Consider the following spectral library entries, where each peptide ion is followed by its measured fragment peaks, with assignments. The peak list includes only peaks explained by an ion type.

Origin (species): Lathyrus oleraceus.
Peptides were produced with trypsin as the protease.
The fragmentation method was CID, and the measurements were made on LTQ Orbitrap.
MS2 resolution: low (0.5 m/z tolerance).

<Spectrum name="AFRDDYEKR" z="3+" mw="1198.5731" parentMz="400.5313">
<msms>
  <peak mz="136.15" intensity="4" ann="imm. Y"/>
  <peak mz="175.18" intensity="11" ann="y1"/>
  <peak mz="191.14" intensity="4" ann="a2"/>
  <peak mz="298.19" intensity="100" ann="y4^2+"/>
  <peak mz="303.24" intensity="26" ann="y2"/>
  <peak mz="347.20" intensity="14" ann="a3"/>
  <peak mz="355.79" intensity="64" ann="y5^2+"/>
  <peak mz="394.59" intensity="22" ann="parent-H2O^3+"/>
  <peak mz="432.30" intensity="18" ann="y3"/>
  <peak mz="433.43" intensity="4" ann="y3 iso1"/>
  <peak mz="490.23" intensity="44" ann="b4"/>
  <peak mz="565.00" intensity="18" ann="y8^2+"/>
  <peak mz="605.26" intensity="62" ann="b5"/>
  <peak mz="606.22" intensity="21" ann="b5 iso1"/>
  <peak mz="897.39" intensity="3" ann="b7"/>
</msms>
</Spectrum>
ID confidence: 0.99